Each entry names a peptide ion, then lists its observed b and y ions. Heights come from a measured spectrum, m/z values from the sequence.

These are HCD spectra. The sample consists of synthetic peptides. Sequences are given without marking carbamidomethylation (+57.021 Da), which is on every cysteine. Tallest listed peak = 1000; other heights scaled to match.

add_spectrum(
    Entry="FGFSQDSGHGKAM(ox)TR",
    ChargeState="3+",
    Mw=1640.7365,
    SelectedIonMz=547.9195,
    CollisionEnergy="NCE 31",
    mz_values=np.array([175.119,205.097,276.167,340.181,352.166,408.711,423.202,437.222,439.198,480.738,494.239,538.251,602.280,622.334,645.796,679.356,719.331,747.841,816.414,873.436,960.468,963.396,1075.495]),
    intensity_values=np.array([44,265,13,7,53,38,15,31,20,192,65,222,197,21,1000,109,504,845,16,23,27,6,24]),
    annotation=["y1","b2","y2","y6^2","b3","y7^2","y3","y8^2","b4","y9^2","y4","y10^2","y11^2","y5","y12^2","y6","y13^2","y14^2","y7","y8","y9","b9","y10"]
)

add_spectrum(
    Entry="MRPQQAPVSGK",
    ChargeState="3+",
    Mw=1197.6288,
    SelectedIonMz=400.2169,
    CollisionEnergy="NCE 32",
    mz_values=np.array([147.113,204.134,244.147,257.134,288.149,291.166,321.163,356.682,385.202,390.235,456.251,487.287,513.260,534.301,558.325,641.319,712.356]),
    intensity_values=np.array([163,196,261,173,276,1000,232,80,22,243,27,956,558,30,169,413,79]),
    annotation=["y1","y2","y5^2","b4^2","b2","y3","b5^2","b6^2","b3","y4","y9^2","y5","b4","y10^2","y6","b5","b6"]
)

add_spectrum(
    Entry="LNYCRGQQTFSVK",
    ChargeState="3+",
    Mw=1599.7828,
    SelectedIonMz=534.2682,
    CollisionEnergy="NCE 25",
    mz_values=np.array([147.113,228.134,246.181,333.213,382.679,391.198,446.708,480.282,510.738,525.788,561.261,581.329,605.803,687.335,709.388,744.357,764.351,892.409,894.468]),
    intensity_values=np.array([26,190,10,17,17,25,14,24,4,56,3,51,214,1000,54,653,8,3,11]),
    annotation=["y1","b2","y2","y3","b6^2","b3","b7^2","y4","b8^2","y9^2","b9^2","y5","y10^2","y11^2","y6","y12^2","b6","b7","y8"]
)

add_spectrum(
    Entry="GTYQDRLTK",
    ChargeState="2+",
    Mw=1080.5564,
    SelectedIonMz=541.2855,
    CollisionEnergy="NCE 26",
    mz_values=np.array([147.113,159.076,248.160,462.251,512.775,517.346,565.225,632.373,760.431,834.410,923.495,935.458]),
    intensity_values=np.array([450,214,246,1000,219,436,114,332,619,278,564,662]),
    annotation=["y1","b2","y2","y7^2","y8^2","y4","b5","y5","y6","b7","y7","b8"]
)